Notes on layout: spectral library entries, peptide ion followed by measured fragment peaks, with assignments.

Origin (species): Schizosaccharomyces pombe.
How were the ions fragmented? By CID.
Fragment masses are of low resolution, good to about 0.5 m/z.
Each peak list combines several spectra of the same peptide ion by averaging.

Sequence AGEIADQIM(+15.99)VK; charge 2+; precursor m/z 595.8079
243.10	69	?
246.10	52	y2
258.10	126	b3
296.10	38	?
300.20	67	?
311.00	45	?
329.20	56	?
343.20	96	a4
355.20	55	?
357.00	86	?
371.20	128	b4
389.10	60	?
393.20	358	y3
394.20	39	y3 iso1
396.20	41	?
410.70	47	?
414.40	54	?
424.20	93	b5-H2O
442.30	190	b5
467.30	60	?
488.20	83	y4-H2O
495.40	51	?
501.40	39	?
502.40	38	?
506.30	249	y4
507.50	48	?
516.30	63	?
517.30	57	?
518.90	40	?
522.80	57	?
529.30	69	a6
531.60	48	?
536.70	67	?
538.20	40	?
539.20	67	b6-H2O
541.30	61	?
542.40	430	?
543.20	195	?
544.90	63	?
545.60	58	?
547.60	83	?
551.00	62	?
551.30	58	?
554.50	56	?
555.20	46	?
556.00	42	?
557.10	95	b6
560.20	190	y10++
561.10	110	?
564.10	182	?
565.30	38	?
569.20	152	?
570.80	51	?
571.80	44	?
572.30	63	?
573.10	95	?
577.30	267	?
578.10	191	?
579.70	87	?
580.30	73	?
581.40	58	?
583.00	118	?
584.30	84	?
586.20	451	?
586.90	354	p-H2O++
589.20	52	?
616.40	62	?
617.20	68	?
623.40	62	?
624.80	43	?
634.40	188	y5
648.50	79	?
649.40	45	?
667.30	59	b7-H2O
670.30	53	?
678.70	76	?
682.50	41	?
685.20	121	b7
686.70	50	?
687.70	89	?
729.40	88	?
730.40	76	?
735.80	44	?
744.60	105	?
745.30	72	?
749.30	815	y6
750.40	213	y6 iso1
780.40	71	b8-H2O
781.30	62	?
798.40	226	b8
799.40	88	b8 iso1
802.60	49	?
820.30	999	y7
821.40	225	y7 iso1
933.50	220	y8
934.40	77	y8 iso1
945.40	135	b9
946.40	40	b9 iso1
1044.40	225	b10
1045.50	101	?
Chance of being right: 99%

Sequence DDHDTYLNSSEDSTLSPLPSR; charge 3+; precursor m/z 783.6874
242.10	42	?
244.20	59	y2-H2O
359.30	228	y3
407.30	69	?
408.20	32	?
569.40	624	y5
570.30	108	y5 iso1
630.60	58	?
636.70	32	?
639.80	45	?
644.30	55	?
646.20	27	?
653.60	227	?
654.50	45	?
656.40	747	y6
657.40	128	y6 iso1
662.30	890	?
663.10	999	?
668.30	29	?
679.30	41	?
697.00	65	b12++
701.40	60	?
702.60	32	?
715.00	34	?
715.80	26	?
721.70	40	?
724.30	33	?
730.60	465	?
731.20	957	?
733.00	57	?
734.10	35	?
740.10	107	?
742.60	52	?
743.40	37	?
745.00	29	?
745.90	31	?
747.50	44	?
748.60	414	?
750.70	51	?
751.90	53	?
753.20	53	?
756.90	69	?
757.40	46	?
760.30	37	?
761.30	39	?
762.40	80	?
764.40	100	?
765.60	357	?
766.60	154	?
768.40	116	?
769.50	231	y7
770.80	65	?
771.90	742	?
773.30	71	?
774.60	295	?
775.10	56	?
820.60	85	?
829.50	302	?
830.50	30	?
833.60	61	?
838.50	643	b15-H2O++
839.50	56	?
847.30	477	b15++
852.50	27	y8-H2O
859.60	26	?
860.40	32	b7
864.00	59	?
870.50	36	y8
872.80	159	?
873.60	120	?
882.10	415	b16-H2O++
884.40	74	?
885.30	52	?
886.20	27	?
891.10	650	b16++
912.30	39	?
917.80	31	?
930.00	39	?
939.10	29	?
963.60	29	?
977.80	56	?
987.00	251	b18-H2O++
988.00	154	?
995.80	521	b18++
996.50	128	?
1012.50	45	?
1013.60	77	?
1072.80	36	y10
1082.70	27	?
1113.40	28	?
1114.60	86	?
1158.50	52	?
1159.70	85	?
1160.70	44	?
1321.40	82	?
1322.50	155	?
1323.60	417	?
1324.60	733	?
1325.60	326	?
1420.40	33	?
Chance of being right: 99%

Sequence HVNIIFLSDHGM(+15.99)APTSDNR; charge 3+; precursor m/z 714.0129
237.20	82	b2
289.20	213	y2
463.30	41	?
477.30	49	?
527.30	37	?
551.20	108	y10++
577.60	72	?
600.20	64	?
605.10	36	?
608.60	54	?
615.60	57	?
625.50	45	?
626.80	58	?
640.70	48	?
651.00	56	?
652.10	57	?
653.10	64	?
655.10	42	?
657.00	53	?
661.20	214	?
663.50	31	?
667.00	55	?
668.60	94	y18+++
671.40	62	y6-H2O
673.50	79	?
676.30	40	?
677.60	139	?
678.90	374	?
681.60	103	?
682.70	118	?
683.40	86	?
685.70	99	?
686.80	211	?
689.20	442	y6
690.30	97	y6 iso1
691.00	128	b12++
692.60	811	?
693.70	162	?
695.50	392	?
696.50	389	?
697.60	65	?
699.30	78	?
700.90	127	?
702.10	397	?
703.40	92	?
704.70	608	?
705.70	147	?
726.60	44	b13++
760.40	111	y7
774.70	44	?
782.60	105	y14++
783.20	56	?
811.40	90	?
815.70	36	?
829.40	39	?
830.90	39	?
832.60	45	?
837.40	100	b7
838.80	166	y15++
839.70	247	?
843.40	41	?
860.10	62	?
881.90	50	?
894.50	51	?
895.50	155	y16++
896.10	49	?
902.90	74	?
911.50	35	?
912.50	89	?
918.30	80	?
920.30	174	?
921.10	160	?
926.70	267	b17++
927.10	164	?
935.90	34	?
939.20	54	?
940.80	45	?
943.70	165	?
944.70	89	?
949.50	53	?
952.70	999	y17++
953.50	236	?
959.90	31	?
964.50	83	y9
965.60	63	y9 iso1
969.70	107	?
970.60	100	?
984.10	50	?
1002.20	235	y18++
1003.00	77	?
1007.80	47	?
1039.60	94	b9
1198.60	40	?
1275.50	41	?
Chance of being right: 99%

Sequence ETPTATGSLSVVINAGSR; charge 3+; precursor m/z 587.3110
262.20	144	y2
319.20	135	y3
358.70	84	y7++
390.30	98	y4
408.40	44	?
457.50	60	?
464.20	100	?
482.00	104	?
487.30	60	y5-NH3
496.60	45	?
498.00	45	?
504.40	415	y5
505.30	118	y5 iso1
510.70	253	?
513.80	193	b11-H2O++
515.20	76	?
522.60	60	?
525.30	49	?
542.30	48	?
543.40	115	?
544.10	69	?
545.20	52	?
546.30	57	?
549.50	64	?
550.90	201	?
552.40	111	?
553.10	60	?
554.50	114	?
555.30	47	?
556.60	67	?
557.20	57	?
560.60	271	?
563.50	147	b12-H2O++
565.00	94	?
566.00	230	?
567.50	67	?
569.40	337	?
570.50	90	?
571.60	161	?
572.40	212	b12++
573.00	61	?
574.10	93	?
575.30	999	?
576.40	81	?
577.20	186	?
578.40	217	?
599.50	68	?
600.40	78	y6-NH3
601.30	51	?
606.40	57	?
610.80	71	?
617.40	303	y6
618.50	50	y6 iso1
619.80	111	?
622.10	74	?
628.70	132	?
630.90	243	y13++
644.30	50	?
657.50	64	?
666.50	84	y14++
667.50	71	?
668.40	43	?
675.50	61	?
676.80	56	?
679.20	47	?
684.90	52	?
685.70	79	?
688.60	47	?
695.30	49	?
698.30	50	?
699.60	78	?
700.10	44	?
703.30	99	?
705.70	48	?
707.10	67	?
712.10	106	?
716.30	358	y7
717.60	58	?
721.40	155	b15++
729.30	47	?
731.90	44	?
740.80	160	?
743.90	47	?
749.90	275	b16++
756.90	60	?
757.50	43	?
758.50	47	?
759.80	70	?
765.50	250	y16++
779.60	79	?
780.70	56	?
793.30	57	?
798.60	154	?
801.70	44	?
815.50	55	y8
902.50	44	y9
927.40	49	?
1026.30	43	?
1044.40	54	?
1143.40	49	?
Chance of being right: 99%

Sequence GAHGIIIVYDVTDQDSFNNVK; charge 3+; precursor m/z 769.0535
360.20	61	y3
436.20	48	b5
467.50	50	?
474.30	161	y4
476.30	47	?
520.50	64	b10++
549.40	44	b6
556.00	48	?
570.00	120	b11++
575.90	48	?
584.50	88	y10++
602.80	41	?
610.90	45	?
620.50	125	b12++
621.40	141	y5
622.40	45	y5 iso1
625.60	42	?
634.00	57	y11++
662.50	87	b7
668.90	55	?
674.60	50	?
678.10	124	b13++
681.70	45	?
685.30	58	?
691.40	61	?
692.60	50	?
708.40	215	y6
709.40	56	y6 iso1
711.70	57	?
714.30	44	?
716.40	41	?
720.50	69	?
721.00	60	?
728.30	67	?
728.80	82	?
730.80	49	?
732.30	84	?
734.10	116	?
736.50	43	?
742.10	213	b14++
743.10	76	?
744.40	46	?
747.50	67	?
750.70	117	?
751.60	168	?
752.20	122	?
754.30	57	?
755.30	48	?
757.50	397	?
759.20	128	?
760.30	149	?
761.50	63	?
786.80	44	?
790.40	52	?
799.60	192	b15++
806.50	49	?
822.50	64	y14++
823.40	231	y7
824.40	92	y7 iso1
826.40	41	?
834.10	52	?
843.00	114	b16++
843.30	70	?
899.30	44	?
908.10	75	?
911.00	69	?
916.60	221	b17++
917.20	97	?
924.50	77	b9
934.50	51	?
951.40	114	y8
952.50	41	y8 iso1
964.60	127	b18-H2O++
965.80	65	?
973.70	219	b18++
974.50	68	?
1013.40	44	?
1021.90	126	?
1022.70	79	?
1023.50	47	?
1025.50	67	?
1030.80	328	b19++
1031.60	74	?
1039.50	114	b10
1040.60	63	b10 iso1
1049.40	61	?
1062.90	94	?
1066.50	190	y9
1067.60	77	y9 iso1
1070.90	331	b20-H2O++
1072.10	283	?
1074.90	51	?
1080.30	999	b20++
1081.00	149	?
1138.70	101	b11
1139.60	63	b11 iso1
1150.50	68	?
1167.50	154	y10
1168.50	69	y10 iso1
1354.40	43	?
Chance of being right: 99%

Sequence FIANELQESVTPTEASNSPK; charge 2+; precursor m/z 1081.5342
445.20	22	y4
500.30	19	?
532.40	30	y5
540.20	16	?
575.20	27	b5
603.30	60	y6
614.50	16	?
667.60	16	?
669.50	12	?
671.40	23	b6-NH3
685.40	19	?
686.50	18	?
688.70	20	?
732.40	29	y7
743.30	45	?
744.50	26	?
753.50	18	?
771.50	18	?
781.30	17	?
797.40	16	?
799.30	30	b7-NH3
800.30	22	?
816.50	38	?
833.40	17	y8
853.60	18	?
856.40	23	?
872.80	29	?
911.00	20	?
912.40	33	y9-H2O
913.70	18	?
916.10	46	y17++
927.30	69	b8-H2O
928.30	96	b8-NH3
930.40	721	y9
931.40	183	y9 iso1
942.80	28	?
945.50	68	b8
946.60	20	b8 iso1
949.50	17	?
984.50	25	?
987.70	21	?
1001.60	27	?
1013.40	28	y10-H2O
1014.40	49	?
1015.40	21	?
1018.70	20	?
1028.00	32	?
1031.40	999	y10
1032.50	288	?
1033.70	19	?
1046.70	21	?
1063.40	160	?
1064.20	95	?
1096.50	48	?
1097.50	33	?
1103.40	19	?
1113.40	224	b10-H2O or y11-NH3
1114.60	126	?
1115.70	25	?
1130.50	135	y11
1131.50	150	b10
1132.40	61	b10 iso1
1196.50	41	?
1197.40	51	?
1198.40	20	?
1199.60	22	y12-H2O
1214.50	148	b11-H2O
1215.60	85	?
1217.60	245	y12
1218.70	105	y12 iso1
1232.50	178	b11
1233.50	87	b11 iso1
1235.00	17	?
1328.60	30	y13-H2O
1329.80	16	?
1346.50	113	y13
1347.40	69	y13 iso1
1348.10	27	?
1456.70	22	y14-H2O
1457.60	53	y14-NH3
1458.70	20	y14-NH3 iso1
1474.60	77	y14
1475.60	48	y14 iso1
1541.70	21	b14-H2O
1559.50	23	b14
1560.80	13	?
1587.60	49	y15
1630.80	37	b15
1716.80	23	y16
1813.50	13	?
1901.20	20	?
1918.80	36	b18
Chance of being right: 99%